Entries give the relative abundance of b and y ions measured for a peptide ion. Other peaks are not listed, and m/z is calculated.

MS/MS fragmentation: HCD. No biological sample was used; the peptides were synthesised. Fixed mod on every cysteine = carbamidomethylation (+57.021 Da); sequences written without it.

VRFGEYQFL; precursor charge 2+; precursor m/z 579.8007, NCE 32
1027.500(13) [b8+];
880.431(100) [b7+];
752.373(33) [b6+];
589.309(47) [b5+];
514.253(3) [b8++];
460.267(1) [b4+];
440.719(3) [b7++];
403.245(1) [b3+];
376.690(6) [b6++];
295.158(2) [b5++];
279.170(31) [y2+];
256.177(7) [b2+];
132.102(15) [y1+]

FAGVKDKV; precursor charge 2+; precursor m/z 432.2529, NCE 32
746.420(6) [b7+];
716.430(75) [y7+];
645.393(100) [y6+];
618.325(7) [b6+];
588.372(7) [y5+];
489.303(47) [y4+];
375.203(5) [b4+];
361.208(24) [y3+];
358.719(44) [y7++];
323.200(14) [y6++];
276.134(25) [b3+];
246.181(30) [y2+];
219.113(49) [b2+];
118.086(24) [y1+]

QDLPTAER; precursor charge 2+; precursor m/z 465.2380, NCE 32
801.410(8) [y7+];
686.383(23) [y6+];
573.299(100) [y5+];
476.246(23) [y4+];
375.199(11) [y3+];
357.177(9) [b3+];
304.162(3) [y2+];
287.153(40) [y5++];
244.093(21) [b2+];
175.119(14) [y1+]

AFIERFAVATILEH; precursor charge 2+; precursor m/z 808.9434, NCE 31
1461.810(40) [b13+];
1332.767(22) [b12+];
1219.683(22) [b11+];
1106.599(18) [b10+];
1005.552(9) [b9+];
934.515(8) [b8+];
853.478(1) [y8+];
835.446(5) [b7+];
782.441(2) [y7+];
764.409(1) [b6+];
683.372(5) [y6+];
617.341(2) [b5+];
612.335(4) [y5+];
578.827(2) [y10++];
553.803(6) [b10++];
511.287(3) [y4+];
503.279(6) [b9++];
467.761(2) [b8++];
398.203(20) [y3+];
332.197(2) [b3+];
285.119(27) [y2+];
219.113(3) [b2+];
156.077(100) [y1+]

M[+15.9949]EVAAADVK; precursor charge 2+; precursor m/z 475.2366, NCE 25
802.430(11) [y8+];
704.292(12) [b7+];
673.388(68) [y7+];
589.265(3) [b6+];
574.320(100) [y6+];
518.228(6) [b5+];
503.282(30) [y5+];
447.191(12) [b4+];
432.245(18) [y4+];
376.154(67) [b3+];
361.208(7) [y3+];
337.198(3) [y7++];
277.085(53) [b2+];
246.181(88) [y2+];
147.113(16) [y1+]

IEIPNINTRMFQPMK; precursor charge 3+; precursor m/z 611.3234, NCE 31
1152.565(3) [y9+];
859.939(9) [y14++];
795.418(30) [y13++];
794.441(3) [b7+];
781.374(2) [y6+];
738.876(100) [y12++];
729.382(1) [b12++];
690.350(7) [y11++];
633.328(3) [y10++];
576.786(1) [y9++];
526.298(2) [b9++];
375.206(22) [y3+];
356.218(3) [b3+];
278.153(2) [y2+];
243.134(68) [b2+];
147.113(8) [y1+]

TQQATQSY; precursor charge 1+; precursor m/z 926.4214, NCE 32
745.348(3) [b7+];
697.315(4) [y6+];
658.315(4) [b6+];
569.257(3) [y5+];
530.257(12) [b5+];
498.219(9) [y4+];
429.209(49) [b4+];
397.172(8) [y3+];
358.172(65) [b3+];
269.113(4) [y2+];
230.114(100) [b2+];
182.081(7) [y1+]

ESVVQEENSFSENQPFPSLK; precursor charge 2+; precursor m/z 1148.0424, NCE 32
1880.866(3) [y16+];
1752.807(14) [y15+];
1623.765(14) [y14+];
1494.722(17) [y13+];
1380.679(17) [y12+];
1293.647(13) [y11+];
1146.579(32) [y10+];
1059.547(11) [y9+];
1002.437(3) [b9+];
930.504(13) [y8+];
915.405(2) [b8+];
816.461(4) [y7+];
801.362(4) [b7+];
688.403(83) [y6+];
672.320(3) [b6+];
591.350(10) [y5+];
543.277(5) [b5+];
444.282(100) [y4+];
415.219(11) [b4+];
347.229(7) [y3+];
316.150(33) [b3+];
260.197(10) [y2+];
217.082(12) [b2+];
147.113(7) [y1+]